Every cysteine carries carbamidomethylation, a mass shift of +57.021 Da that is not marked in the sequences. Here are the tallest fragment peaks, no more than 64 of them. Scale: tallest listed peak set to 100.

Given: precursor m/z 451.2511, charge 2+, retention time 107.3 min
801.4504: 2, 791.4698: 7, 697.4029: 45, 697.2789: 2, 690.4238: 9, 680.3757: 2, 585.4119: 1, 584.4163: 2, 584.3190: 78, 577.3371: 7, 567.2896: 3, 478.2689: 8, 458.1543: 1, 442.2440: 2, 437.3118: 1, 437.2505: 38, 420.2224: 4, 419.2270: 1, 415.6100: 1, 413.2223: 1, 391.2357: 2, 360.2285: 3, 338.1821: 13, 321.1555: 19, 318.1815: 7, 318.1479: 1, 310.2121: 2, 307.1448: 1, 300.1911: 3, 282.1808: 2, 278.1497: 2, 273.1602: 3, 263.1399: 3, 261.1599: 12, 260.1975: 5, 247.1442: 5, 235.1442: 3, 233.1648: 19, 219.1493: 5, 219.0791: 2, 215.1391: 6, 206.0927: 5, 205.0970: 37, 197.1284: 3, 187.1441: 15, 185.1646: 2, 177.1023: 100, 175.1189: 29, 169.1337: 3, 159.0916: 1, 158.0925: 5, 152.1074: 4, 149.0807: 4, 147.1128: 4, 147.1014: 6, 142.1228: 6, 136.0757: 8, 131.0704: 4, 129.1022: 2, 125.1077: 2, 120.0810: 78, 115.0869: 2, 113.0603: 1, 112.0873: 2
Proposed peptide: GFLFVYR
Est. probability: 99%
Modified residues: none | Elemental formula: C46H64N10O9 | Calculated mass: 900.4858 Da | Precursor error: +2.1 ppm | Matched intensity: 79% | Measured neutral mass: 900.488 Da | Order not fixed by the main ion series: G1-F2
What each peak is:
801.4504: 2 [?], 791.4698: 7 [?], 697.4029: 45 [y5], 697.2789: 2 [?], 690.4238: 9 [?], 680.3757: 2 [y5-NH3], 585.4119: 1 [?], 584.4163: 2 [?], 584.3190: 78 [y4], 577.3371: 7 [?], 567.2896: 3 [y4-NH3], 478.2689: 8 [?], 458.1543: 1 [?], 442.2440: 2 [precursor-H2O++], 437.3118: 1 [?], 437.2505: 38 [y3], 420.2224: 4 [y3-NH3], 419.2270: 1 [?], 415.6100: 1 [?], 413.2223: 1 [?], 391.2357: 2 [?], 360.2285: 3 [int. LFV], 338.1821: 13 [y2], 321.1555: 19 [y2-NH3], 318.1815: 7 [b3], 318.1479: 1 [?], 310.2121: 2 [?], 307.1448: 1 [?], 300.1911: 3 [?], 282.1808: 2 [?], 278.1497: 2 [?], 273.1602: 3 [?], 263.1399: 3 [int. VY], 261.1599: 12 [int. FL], 260.1975: 5 [?], 247.1442: 5 [int. FV], 235.1442: 3 [int. VY-CO], 233.1648: 19 [int. FL-CO], 219.1493: 5 [int. FV-CO], 219.0791: 2 [?], 215.1391: 6 [?], 206.0927: 5 [?], 205.0970: 37 [b2], 197.1284: 3 [?], 187.1441: 15 [?], 185.1646: 2 [?], 177.1023: 100 [a2], 175.1189: 29 [y1], 169.1337: 3 [?], 159.0916: 1 [?], 158.0925: 5 [y1-NH3], 152.1074: 4 [?], 149.0807: 4 [?], 147.1128: 4 [?], 147.1014: 6 [?], 142.1228: 6 [?], 136.0757: 8 [imm(Y)], 131.0704: 4 [?], 129.1022: 2 [?], 125.1077: 2 [?], 120.0810: 78 [imm(F)], 115.0869: 2 [?], 113.0603: 1 [?], 112.0873: 2 [imm(R-NH3)]

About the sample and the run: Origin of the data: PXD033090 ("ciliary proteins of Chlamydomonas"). Derived from Chlamydomonas reinhardtii. Sample details: strain: 21gr (CC-1690, mt+); genotype: wild type; material: cilia. Proteins were subjected to digestion with trypsin. For these measurements the instrument was Q Exactive HF and fragmentation was done by HCD.